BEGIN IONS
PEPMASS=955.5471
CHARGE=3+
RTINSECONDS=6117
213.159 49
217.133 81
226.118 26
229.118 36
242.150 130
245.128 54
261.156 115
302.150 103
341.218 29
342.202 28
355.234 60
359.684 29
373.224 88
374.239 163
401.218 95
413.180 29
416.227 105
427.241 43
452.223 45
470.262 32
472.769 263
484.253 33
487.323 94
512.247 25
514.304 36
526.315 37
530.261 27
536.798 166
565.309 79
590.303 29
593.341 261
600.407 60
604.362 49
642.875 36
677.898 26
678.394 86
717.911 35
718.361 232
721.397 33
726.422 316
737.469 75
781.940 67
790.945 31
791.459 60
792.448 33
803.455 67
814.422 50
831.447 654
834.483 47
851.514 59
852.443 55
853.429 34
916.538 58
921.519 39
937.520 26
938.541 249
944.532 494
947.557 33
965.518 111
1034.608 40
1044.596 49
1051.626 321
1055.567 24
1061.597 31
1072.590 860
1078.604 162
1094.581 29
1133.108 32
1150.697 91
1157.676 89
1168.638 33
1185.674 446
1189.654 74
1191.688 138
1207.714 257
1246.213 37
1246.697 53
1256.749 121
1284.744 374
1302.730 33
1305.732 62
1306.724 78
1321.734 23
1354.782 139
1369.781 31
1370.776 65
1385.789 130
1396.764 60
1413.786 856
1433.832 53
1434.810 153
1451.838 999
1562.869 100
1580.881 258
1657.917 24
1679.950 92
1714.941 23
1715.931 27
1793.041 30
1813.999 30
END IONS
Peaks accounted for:
| m/z | ion |
|---|---|
| 261.156 | y2 |
| 374.239 | y3 |
| 487.323 | y4 |
| 600.407 | y5 |
| 737.469 | y6 |
| 851.514 | y7 |
| 938.541 | y8 |
| 1051.626 | y9 |
| 526.315 | y9²⁺ |
| 1150.697 | y10 |
| 1207.714 | y11 |
| 604.362 | y11²⁺ |
| 1354.782 | y12 |
| 677.898 | y12²⁺ |
| 1451.838 | y13 |
| 726.422 | y13²⁺ |
| 1580.881 | y14 |
| 790.945 | y14²⁺ |
| 1679.950 | y15 |
| 1793.041 | y16 |
| 427.241 | b3 |
| 590.303 | b4 |
| 718.361 | b5 |
| 359.684 | b5²⁺ |
| 831.447 | b6 |
| 416.227 | b6²⁺ |
| 944.532 | b7 |
| 472.769 | b7²⁺ |
| 1072.590 | b8 |
| 536.798 | b8²⁺ |
| 1185.674 | b9 |
| 593.341 | b9²⁺ |
| 1284.744 | b10 |
| 642.875 | b10²⁺ |
| 1413.786 | b11 |
| 1657.917 | b13 |
| 1714.941 | b14 |
| 1813.999 | b15 |
| 1133.108 | b19²⁺ |
| 1189.654 | b20²⁺ |
| 1302.730 | b22²⁺ |
| 834.483 | y7-NH3 |
| 921.519 | y8-NH3 |
| 1034.608 | y9-NH3 |
| 1433.832 | y13-H2O |
| 1434.810 | y13-NH3 |
| 717.911 | y13-NH3²⁺ |
| 1562.869 | y14-H2O |
| 781.940 | y14-H2O²⁺ |
| 814.422 | b6-NH3 |
| 1055.567 | b8-NH3 |
| 1168.638 | b9-NH3 |
| 1396.764 | b11-NH3 |
| 803.455 | a6 |
| 916.538 | a7 |
| 1044.596 | a8 |
| 1157.676 | a9 |
| 1256.749 | a10 |
| 1385.789 | a11 |
| 213.159 | internal LV |
| 217.133 | internal PF-CO |
| 229.118 | internal VE |
| 242.150 | internal QL |
| 245.128 | internal PF |
| 302.150 | internal PFG |
| 341.218 | internal QLV |
| 342.202 | internal LVE |
| 355.234 | internal QLL |
| 401.218 | internal PFGV |
| 452.223 | internal ISNH |
| 470.262 | internal QLVE |
| 514.304 | internal PFGVI |
| 1715.931 | b14+i |
Leading candidate: [Carbamyl]-NLRYQLLQLVEPFGVISNHLILNK
Confidence: confident, 99%
Elemental formula: C132H214N36O35
Monoisotopic mass: 2863.6072 Da
Source protein: Matrin-3 (MATR3, P43243)
Position in protein: 410-433
Organism: Homo sapiens

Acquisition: Material from Homo sapiens was analysed. The sample: strain: U2OS; treatment: hydroxyurea; time: 2 h; extract: His10-SUMO-2 conjugate purification (denaturing). The protease used was trypsin. Fragmentation method: HCD.